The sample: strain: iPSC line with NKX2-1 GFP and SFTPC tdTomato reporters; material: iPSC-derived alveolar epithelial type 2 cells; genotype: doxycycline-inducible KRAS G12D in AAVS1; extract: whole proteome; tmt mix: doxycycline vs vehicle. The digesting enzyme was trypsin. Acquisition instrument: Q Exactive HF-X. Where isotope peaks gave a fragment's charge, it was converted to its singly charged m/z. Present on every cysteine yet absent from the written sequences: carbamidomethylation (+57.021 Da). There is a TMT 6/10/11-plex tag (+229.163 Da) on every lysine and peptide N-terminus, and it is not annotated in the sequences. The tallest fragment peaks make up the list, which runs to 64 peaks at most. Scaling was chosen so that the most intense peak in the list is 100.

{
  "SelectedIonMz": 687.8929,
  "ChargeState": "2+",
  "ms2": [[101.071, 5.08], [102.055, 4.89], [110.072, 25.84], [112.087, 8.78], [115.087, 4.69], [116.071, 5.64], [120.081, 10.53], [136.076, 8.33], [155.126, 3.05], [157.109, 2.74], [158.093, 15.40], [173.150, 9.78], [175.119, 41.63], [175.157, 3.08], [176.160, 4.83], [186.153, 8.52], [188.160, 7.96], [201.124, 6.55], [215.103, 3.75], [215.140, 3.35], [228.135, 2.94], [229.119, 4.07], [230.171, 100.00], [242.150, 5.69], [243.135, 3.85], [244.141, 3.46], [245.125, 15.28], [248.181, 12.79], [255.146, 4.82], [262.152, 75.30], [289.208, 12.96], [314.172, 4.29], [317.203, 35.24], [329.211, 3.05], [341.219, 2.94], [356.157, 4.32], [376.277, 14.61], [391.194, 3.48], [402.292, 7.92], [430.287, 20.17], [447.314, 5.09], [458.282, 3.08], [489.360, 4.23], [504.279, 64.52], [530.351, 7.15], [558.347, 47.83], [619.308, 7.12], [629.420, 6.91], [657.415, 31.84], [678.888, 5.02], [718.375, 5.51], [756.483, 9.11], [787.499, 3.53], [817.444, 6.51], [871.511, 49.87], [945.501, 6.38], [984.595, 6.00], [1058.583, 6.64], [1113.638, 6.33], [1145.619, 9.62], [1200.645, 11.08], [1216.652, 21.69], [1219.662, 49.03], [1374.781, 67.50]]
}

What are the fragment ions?
175.12 is y1 +R | 262.15 is y2 +S | 391.19 is y3 +E | 504.28 is y4 +L | 619.31 is y5 +D | 718.38 is y6 +V | 817.44 is y7 +V | 945.50 is y8 +Q | 1058.58 is y9 +L | 317.20 is b1 +S | 430.29 is b2 +L | 558.35 is b3 +Q | 657.42 is b4 +V | 756.48 is b5 +V | 871.51 is b6 +D | 984.60 is b7 +L | 1113.64 is b8 +E | 157.11 is y1-H2O | 158.09 is y1-NH3 | 244.14 is y2-H2O | 245.13 is y2-NH3 | 289.21 is a1 | 402.29 is a2 | 530.35 is a3 | 629.42 is a4 | 678.89 is parent-H2O 2+ | 1374.78 is parent | 201.12 is DL-CO internal | 215.10 is VD internal | 215.14 is LE-CO internal | 228.14 is QV internal | 229.12 is DL internal | 242.15 is LQ internal | 243.14 is LE internal | 314.17 is VVD internal | 341.22 is LQV internal | 101.07 is immonium Q | 102.06 is immonium E | 112.09 is immonium R-NH3 | 230.17 is whole tag

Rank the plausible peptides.
- SLQVVDLESR	very high, 99%

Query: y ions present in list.
y1, y2, y3, y4, y5, y6, y7, y8 and y9.

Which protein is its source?
Integrator complex assembly factor WDR73 (WDR73, Q6P4I2), residues 157 to 166.

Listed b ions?
b1, b2, b3, b4, b5, b6, b7 and b8.